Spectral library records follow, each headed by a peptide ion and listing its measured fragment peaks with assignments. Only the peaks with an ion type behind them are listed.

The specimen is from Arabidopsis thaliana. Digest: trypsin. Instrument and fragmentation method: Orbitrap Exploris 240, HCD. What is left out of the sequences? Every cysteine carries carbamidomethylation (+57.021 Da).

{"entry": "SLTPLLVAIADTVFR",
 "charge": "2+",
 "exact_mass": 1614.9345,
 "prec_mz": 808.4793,
 "masses": [120.0810,173.1295,175.1199,201.1249,302.1728,324.2287,423.3007,425.2743,708.3702,821.4523,892.4914,991.5593,1104.6400,1314.7772],
 "heights": [100,20,14,19,6,24,6,6,11,16,30,31,15,16],
 "label": ["immonium F","a2+","y1+","b2+","b3+","PLL internal","PLLV internal","LTPL internal","y6+","y7+","y8+","y9+","y10+","y12+"]}
Reliability: almost certain, 99%